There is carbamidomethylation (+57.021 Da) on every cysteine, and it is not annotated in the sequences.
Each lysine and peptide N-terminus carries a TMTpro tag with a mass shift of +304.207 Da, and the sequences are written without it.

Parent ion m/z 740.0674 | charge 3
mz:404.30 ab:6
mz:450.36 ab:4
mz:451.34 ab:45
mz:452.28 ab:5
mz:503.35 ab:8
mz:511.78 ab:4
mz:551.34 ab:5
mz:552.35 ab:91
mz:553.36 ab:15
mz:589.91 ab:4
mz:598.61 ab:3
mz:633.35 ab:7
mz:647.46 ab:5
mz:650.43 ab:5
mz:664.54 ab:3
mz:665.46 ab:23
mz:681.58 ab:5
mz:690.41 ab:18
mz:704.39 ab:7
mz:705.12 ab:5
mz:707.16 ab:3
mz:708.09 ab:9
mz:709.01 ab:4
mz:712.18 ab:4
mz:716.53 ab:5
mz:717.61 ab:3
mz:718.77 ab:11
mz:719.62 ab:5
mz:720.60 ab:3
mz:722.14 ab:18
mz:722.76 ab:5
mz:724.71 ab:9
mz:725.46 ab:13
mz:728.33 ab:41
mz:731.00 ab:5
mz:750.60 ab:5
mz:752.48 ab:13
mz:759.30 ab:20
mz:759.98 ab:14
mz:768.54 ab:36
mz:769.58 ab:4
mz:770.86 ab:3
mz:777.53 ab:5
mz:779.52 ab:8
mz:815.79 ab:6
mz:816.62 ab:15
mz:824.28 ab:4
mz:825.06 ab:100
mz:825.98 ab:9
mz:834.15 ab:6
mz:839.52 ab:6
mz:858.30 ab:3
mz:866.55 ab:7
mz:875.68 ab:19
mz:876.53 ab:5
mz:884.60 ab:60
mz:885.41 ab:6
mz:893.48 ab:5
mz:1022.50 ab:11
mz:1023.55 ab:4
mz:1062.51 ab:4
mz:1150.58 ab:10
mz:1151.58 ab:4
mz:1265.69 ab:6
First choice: VVFENEQDNSSLTK
Confidence: 0.99
Formula: C84[13C]14H158N20[15N]4O33
Theoretical neutral mass: 2217.1774 Da
Precursor mass error: +1.3 ppm
Explained intensity: 61%
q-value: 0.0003
Protein: Bridge-like lipid transfer protein family member 1 (BLTP1, Q2LD37)
Location: 2745-2758
Precursor neutral mass: 2217.180 Da
Residues the ladder does not order: none
Identified fragments: 451.34 y(1); 552.35 y(2); 665.46 y(3); 752.48 y(4); 839.52 y(5); 404.30 b(1); 503.35 b(2); 650.43 b(3); 779.52 b(4); 893.48 b(5); 1022.50 b(6); 1150.58 b(7); 1265.69 b(8); 690.41 b(9)++; 777.53 b(11)++; 884.60 b(13)++; 647.46 y(3)-H2O; 768.54 b(11)-H2O++; 825.06 b(12)-H2O++; 452.28 y(1) iso1; 553.36 y(2) iso1; 1023.55 b(6) iso1; 1151.58 b(7) iso1

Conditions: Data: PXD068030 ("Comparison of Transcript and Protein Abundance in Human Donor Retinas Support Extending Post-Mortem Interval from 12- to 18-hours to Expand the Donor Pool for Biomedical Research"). The sample originates from Homo sapiens. Sample conditions: material: retina (macular punch inferior to fovea); mixed in multiplex: post-mortem interval 12 h and 18 h, 7 donors; fraction: high pH fraction 23% acetonitrile. Proteins were digested with trypsin. Fragmentation by CID; spectra measured on Orbitrap Eclipse. MS2 resolution: low (0.5 m/z tolerance).